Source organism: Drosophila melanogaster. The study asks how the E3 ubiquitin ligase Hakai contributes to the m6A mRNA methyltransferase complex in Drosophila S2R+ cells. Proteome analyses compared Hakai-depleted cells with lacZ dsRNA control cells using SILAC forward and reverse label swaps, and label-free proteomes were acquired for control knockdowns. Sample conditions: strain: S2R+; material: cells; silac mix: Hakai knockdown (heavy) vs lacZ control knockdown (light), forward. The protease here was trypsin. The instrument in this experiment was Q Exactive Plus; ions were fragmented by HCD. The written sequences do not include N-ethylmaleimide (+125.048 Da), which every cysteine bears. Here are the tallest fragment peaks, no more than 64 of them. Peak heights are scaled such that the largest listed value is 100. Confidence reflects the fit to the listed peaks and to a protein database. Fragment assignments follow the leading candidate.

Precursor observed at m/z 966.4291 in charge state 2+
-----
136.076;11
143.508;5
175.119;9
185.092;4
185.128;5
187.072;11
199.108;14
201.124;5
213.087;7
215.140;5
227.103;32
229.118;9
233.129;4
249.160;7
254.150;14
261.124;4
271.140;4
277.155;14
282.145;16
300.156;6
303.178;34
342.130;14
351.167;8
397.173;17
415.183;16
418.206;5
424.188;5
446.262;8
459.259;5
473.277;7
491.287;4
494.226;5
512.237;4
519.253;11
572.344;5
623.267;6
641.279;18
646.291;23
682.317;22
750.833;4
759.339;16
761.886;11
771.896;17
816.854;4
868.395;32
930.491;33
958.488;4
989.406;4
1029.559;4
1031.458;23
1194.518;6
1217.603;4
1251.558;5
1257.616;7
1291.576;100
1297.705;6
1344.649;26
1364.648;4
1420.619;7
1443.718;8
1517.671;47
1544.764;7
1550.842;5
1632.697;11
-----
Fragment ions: 175.119 = y1; 303.178 = y2; 418.206 = y3; 519.253 = y4; 682.317 = y5; 868.395 = y6; 1031.458 = y7; 1194.518 = y8; 1291.576 = y9; 646.291 = y9++; 1420.619 = y10; 1517.671 = y11; 759.339 = y11++; 1632.697 = y12; 816.854 = y12++; 187.072 = b2; 300.156 = b3; 415.183 = b4; 512.237 = b5; 641.279 = b6; 750.833 = y11-NH3++; 282.145 = b3-H2O; 397.173 = b4-H2O; 494.226 = b5-H2O; 623.267 = b6-H2O; 185.092 = internal DP-CO; 199.108 = internal PQ[Deamidated]-CO; 201.124 = internal ID-CO; 213.087 = internal DP; 227.103 = internal PQ[Deamidated]; 229.118 = internal ID; 233.129 = internal PY-CO; 261.124 = internal PY; 342.130 = internal DPQ[Deamidated]; 424.188 = internal PYY; 136.076 = immonium Y
Proposed peptides:
* EGIDPQ[Deamidated]PYYWYTDQR, very strong
Monoisotopic mass: 1930.8374 Da; Error: +3.3 ppm; Share of listed intensity explained: 71%; Organism: Drosophila melanogaster; Neutral mass: 1930.844 Da